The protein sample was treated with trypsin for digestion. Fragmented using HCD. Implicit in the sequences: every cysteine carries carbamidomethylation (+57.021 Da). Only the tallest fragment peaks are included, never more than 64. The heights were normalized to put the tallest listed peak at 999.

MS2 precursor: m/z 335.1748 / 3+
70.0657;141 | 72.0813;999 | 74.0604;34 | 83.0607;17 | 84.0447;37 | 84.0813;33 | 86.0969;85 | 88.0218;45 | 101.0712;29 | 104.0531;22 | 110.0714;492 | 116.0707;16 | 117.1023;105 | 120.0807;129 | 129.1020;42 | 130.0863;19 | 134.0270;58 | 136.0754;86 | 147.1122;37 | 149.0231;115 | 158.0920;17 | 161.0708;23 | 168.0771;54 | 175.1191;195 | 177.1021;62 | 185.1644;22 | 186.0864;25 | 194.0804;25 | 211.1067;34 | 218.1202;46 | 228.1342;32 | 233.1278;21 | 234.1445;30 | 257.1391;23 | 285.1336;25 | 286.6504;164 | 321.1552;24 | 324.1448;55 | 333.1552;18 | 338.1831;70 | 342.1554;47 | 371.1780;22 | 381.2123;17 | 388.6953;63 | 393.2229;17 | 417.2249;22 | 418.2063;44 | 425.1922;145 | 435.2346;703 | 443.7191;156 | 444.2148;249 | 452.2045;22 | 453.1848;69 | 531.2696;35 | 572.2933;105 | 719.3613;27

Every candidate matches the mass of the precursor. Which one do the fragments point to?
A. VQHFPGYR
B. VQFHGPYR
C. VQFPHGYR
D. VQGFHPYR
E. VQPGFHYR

Answer: D

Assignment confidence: firm, 99%
Fragment ions:
175.1191: y1
338.1831: y2
435.2346: y3
218.1202: y3++
572.2933: y4
286.6504: y4++
719.3613: y5
388.6953: y6++
228.1342: b2
158.0920: y1-NH3
321.1552: y2-NH3
417.2249: y3-H2O
418.2063: y3-NH3
444.2148: y7-NH3++
211.1067: b2-NH3
186.0864: int QG
257.1391: int FH-CO
285.1336: int FH
333.1552: int QGF
342.1554: int GFH
70.0657: immonium P
72.0813: immonium V
84.0447: immonium Q-NH3
101.0712: immonium Q
110.0714: immonium H
120.0807: immonium F
136.0754: immonium Y